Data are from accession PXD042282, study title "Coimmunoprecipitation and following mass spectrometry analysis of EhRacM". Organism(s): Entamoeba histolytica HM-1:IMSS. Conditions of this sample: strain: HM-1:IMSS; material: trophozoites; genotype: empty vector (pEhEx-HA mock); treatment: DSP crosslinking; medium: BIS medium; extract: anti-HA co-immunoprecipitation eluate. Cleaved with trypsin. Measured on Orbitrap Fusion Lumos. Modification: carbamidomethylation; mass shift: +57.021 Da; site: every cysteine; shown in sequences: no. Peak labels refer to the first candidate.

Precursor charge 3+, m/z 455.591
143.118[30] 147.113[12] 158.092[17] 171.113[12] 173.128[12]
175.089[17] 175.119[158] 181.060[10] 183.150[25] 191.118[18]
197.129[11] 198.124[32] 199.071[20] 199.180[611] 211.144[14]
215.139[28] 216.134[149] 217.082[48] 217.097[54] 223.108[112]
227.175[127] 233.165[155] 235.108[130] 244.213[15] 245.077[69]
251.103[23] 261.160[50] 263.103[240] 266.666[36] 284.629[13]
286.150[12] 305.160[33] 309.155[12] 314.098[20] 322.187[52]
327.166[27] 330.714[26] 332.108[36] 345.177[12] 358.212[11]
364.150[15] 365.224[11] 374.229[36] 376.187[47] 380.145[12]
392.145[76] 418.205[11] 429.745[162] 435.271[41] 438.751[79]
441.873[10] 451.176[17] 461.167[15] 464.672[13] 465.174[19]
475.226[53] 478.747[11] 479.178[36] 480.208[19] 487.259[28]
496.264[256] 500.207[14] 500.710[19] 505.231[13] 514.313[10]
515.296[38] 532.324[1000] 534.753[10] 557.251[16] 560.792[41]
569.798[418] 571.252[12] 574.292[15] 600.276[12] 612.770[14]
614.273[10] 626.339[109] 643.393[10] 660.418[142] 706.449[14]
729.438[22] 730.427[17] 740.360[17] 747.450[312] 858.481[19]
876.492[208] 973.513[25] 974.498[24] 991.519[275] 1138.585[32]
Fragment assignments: y1-NH3 158.092, y1 175.119, internal PI-CO 183.150, internal SK-H2O 198.124, internal ES-H2O 199.071, a2 199.180, internal PI 211.144, internal SK 216.134, internal ES 217.082, b2 227.175, internal LF-CO 233.165, internal FD-CO 235.108, internal DE 245.077, internal LF 261.160, internal FD 263.103, y4^2 266.666, y2-NH3 305.160, internal DES-H2O 314.098, y2 322.187, internal ESK-H2O 327.166, y5^2 330.714, internal DES 332.108, internal ESK 345.177, internal PIF 358.212, y6-H2O^2 365.224, y6^2 374.229, internal LFD 376.187, internal FDE 392.145, y7-H2O^2 429.745, y3 435.271, y7^2 438.751, internal FDES 479.178, y8-H2O^2 487.259, y8^2 496.264, internal LFDE 505.231, y4-H2O 514.313, y4-NH3 515.296, y4 532.324, y9-H2O^2 560.792, y9^2 569.798, y10^2 626.339, y5-NH3 643.393, y5 660.418, y6-H2O 729.438, y6-NH3 730.427, y6 747.450, y7-H2O 858.481, y7 876.492, y8-H2O 973.513, y8-NH3 974.498, y8 991.519, y9 1138.585
Top hit: LLFDESKPIFR [very high]
Modifications: none
Monoisotopic mass: 1363.7500 Da
Share of listed intensity explained: 88%
From protein: Purine nucleoside phosphorylase, putative (EHI_048740, C4M2Y7)
Protein's organism: Entamoeba histolytica